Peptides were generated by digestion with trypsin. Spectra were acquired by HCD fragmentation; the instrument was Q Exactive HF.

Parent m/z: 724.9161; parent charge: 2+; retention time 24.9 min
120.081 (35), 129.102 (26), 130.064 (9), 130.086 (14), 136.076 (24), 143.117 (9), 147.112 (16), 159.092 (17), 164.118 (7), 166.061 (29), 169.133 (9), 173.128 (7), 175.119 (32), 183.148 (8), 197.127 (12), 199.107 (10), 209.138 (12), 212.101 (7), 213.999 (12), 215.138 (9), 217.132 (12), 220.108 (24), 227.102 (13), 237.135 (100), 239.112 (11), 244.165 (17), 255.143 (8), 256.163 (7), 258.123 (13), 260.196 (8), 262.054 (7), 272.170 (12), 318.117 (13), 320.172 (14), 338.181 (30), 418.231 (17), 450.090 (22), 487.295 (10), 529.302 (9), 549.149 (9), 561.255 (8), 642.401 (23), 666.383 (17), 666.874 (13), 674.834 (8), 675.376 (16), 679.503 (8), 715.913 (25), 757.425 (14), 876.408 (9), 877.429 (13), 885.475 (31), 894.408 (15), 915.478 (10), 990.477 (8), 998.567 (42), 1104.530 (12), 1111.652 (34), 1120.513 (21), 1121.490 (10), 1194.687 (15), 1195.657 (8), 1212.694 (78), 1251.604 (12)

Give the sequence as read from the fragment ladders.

Neutral mass 1447.818 Da (precursor m/z 724.9161, 2+).

y ions read from the C-terminal end; the starting point is water plus a proton (19.018):
y1 175.119: +156.101 = R
y2 272.170: +97.051 = P
y? 529.302: +257.132 = a gap that may be A + W, or E + K, or R + T (this step gives no order)
y? 642.401: +113.099 = L/I
y? 757.425: +115.024 = D
y? 885.475: +128.050 = Q
y? 998.567: +113.092 = L/I
y? 1111.652: +113.085 = L/I
y? 1212.694: +101.042 = T
From the last y ion up to MH+: 236.13 = a gap that may be H + V (this step gives no order)

b ladder, starting at 1.007 for a proton, read from the N-terminus:
b2 237.135: +236.128 = a gap that may be H + V (this step gives no order)
b3 338.181: +101.046 = T

So far the sequence reads [gap 236.128]TLLQDL[gap 257.132]PR, with masses in place of the unread parts. L is written for L/I.

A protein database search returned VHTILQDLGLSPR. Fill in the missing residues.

VH accounts for the 236.128 gap (calc. 236.127).
GLS accounts for the 257.132 gap (calc. 257.138).
The whole peptide comes to 1447.815 Da, against 1447.818 measured.

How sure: almost certain
Marked peaks: 175.119 = y1+, 197.127 = internal-TI-H2O, 209.138 = a2+, 215.138 = internal-TI, 237.135 = b2+, 239.112 = internal-HT, 255.143 = y2-NH3+, 272.170 = y2+, 320.172 = b3-H2O+, 338.181 = b3+, 529.302 = y5+, 642.401 = y6+, 666.383 = y12-H2O++, 666.874 = y12-NH3++, 675.376 = y12++, 715.913 = prec-H2O++, 757.425 = y7+, 885.475 = y8+, 998.567 = y9+, 1111.652 = y10+, 1194.687 = y11-H2O+, 1195.657 = y11-NH3+, 1212.694 = y11+